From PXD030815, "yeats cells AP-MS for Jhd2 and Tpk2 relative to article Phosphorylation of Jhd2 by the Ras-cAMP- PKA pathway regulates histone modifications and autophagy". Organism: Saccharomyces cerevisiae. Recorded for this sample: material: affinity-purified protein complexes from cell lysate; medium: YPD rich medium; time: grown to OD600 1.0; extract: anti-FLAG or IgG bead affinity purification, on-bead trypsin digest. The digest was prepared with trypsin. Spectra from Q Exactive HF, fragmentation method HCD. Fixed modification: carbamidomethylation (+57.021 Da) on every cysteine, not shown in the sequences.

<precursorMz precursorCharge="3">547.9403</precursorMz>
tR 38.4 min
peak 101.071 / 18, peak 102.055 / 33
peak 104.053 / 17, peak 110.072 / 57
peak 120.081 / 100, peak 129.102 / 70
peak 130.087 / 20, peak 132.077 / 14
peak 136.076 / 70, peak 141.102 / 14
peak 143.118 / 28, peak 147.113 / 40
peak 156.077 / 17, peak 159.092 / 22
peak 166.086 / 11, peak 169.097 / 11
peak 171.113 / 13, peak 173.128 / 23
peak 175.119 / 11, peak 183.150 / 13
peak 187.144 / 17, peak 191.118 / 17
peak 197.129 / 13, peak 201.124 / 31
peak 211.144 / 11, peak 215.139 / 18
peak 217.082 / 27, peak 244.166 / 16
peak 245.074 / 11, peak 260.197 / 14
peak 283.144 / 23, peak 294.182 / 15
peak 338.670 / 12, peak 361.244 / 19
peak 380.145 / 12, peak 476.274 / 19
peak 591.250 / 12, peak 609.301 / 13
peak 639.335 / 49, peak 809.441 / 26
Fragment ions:
m/z 147.113: y1+ +K
m/z 260.197: y2+ +L
m/z 361.244: y3+ +T
m/z 476.274: y4+ +D
m/z 639.335: y5+ +Y
m/z 809.441: y7+ +GI
m/z 591.250: b5+
m/z 129.102: y1-H2O+
m/z 130.087: y1-NH3+
m/z 380.145: internal YDT
m/z 102.055: imm E
m/z 104.053: imm M
m/z 136.076: imm Y
What it could be:
- MKEDSIEGIYDTLK, probability 0.99
Modified residues: none
Mass error: +1.4 ppm
Explained intensity: 41%
Protein's organism: Saccharomyces cerevisiae
Peptide ends: one end was not made by the enzyme
Order taken from the database: M1-S5, I6-E7, G8-I9